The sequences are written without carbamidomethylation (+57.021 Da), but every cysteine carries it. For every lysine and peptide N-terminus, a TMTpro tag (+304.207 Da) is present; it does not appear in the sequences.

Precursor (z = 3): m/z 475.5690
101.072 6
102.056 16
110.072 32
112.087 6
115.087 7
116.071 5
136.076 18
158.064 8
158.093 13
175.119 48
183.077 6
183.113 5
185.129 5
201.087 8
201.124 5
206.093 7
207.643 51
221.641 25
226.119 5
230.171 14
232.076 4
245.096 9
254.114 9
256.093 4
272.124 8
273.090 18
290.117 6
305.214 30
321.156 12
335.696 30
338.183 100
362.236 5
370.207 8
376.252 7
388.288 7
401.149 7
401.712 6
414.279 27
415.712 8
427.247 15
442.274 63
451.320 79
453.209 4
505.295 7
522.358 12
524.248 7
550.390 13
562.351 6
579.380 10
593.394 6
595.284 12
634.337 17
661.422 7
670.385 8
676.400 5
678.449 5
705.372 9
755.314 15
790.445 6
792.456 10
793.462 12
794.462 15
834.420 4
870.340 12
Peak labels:
y1 175.12
y2 338.18
y3 453.21
y4 524.25
y5 595.28
y6 755.31
y7 870.34
b1 442.27
b1++ 221.64
b3 670.39
b3++ 335.70
b4++ 415.71
y1-NH3 158.09
y2-NH3 321.16
y4-NH3++ 254.11
a1 414.28
internal CA 232.08
Imm-H 110.07
Imm-R-NH3 112.09
Imm-Y 136.08
tag ion 305.21
Best candidate: HLDCAADYR (firm, 99%)
PTMs: only the fixed ones
Chemical formula: C54[13C]7H94N16[15N]2O19S
Theoretical neutral mass: 1423.6839 Da
Explained intensity: 51%
Backbone bonds with an ion: 8 of 8
Precursor neutral mass: 1423.685 Da
Residues the ladder does not order: none

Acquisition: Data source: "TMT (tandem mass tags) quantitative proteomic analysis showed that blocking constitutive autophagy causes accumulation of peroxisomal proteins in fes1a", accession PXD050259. The sample was sourced from Arabidopsis thaliana. Enzyme used for proteolysis: trypsin. Spectra were recorded on Q Exactive HF using HCD fragmentation.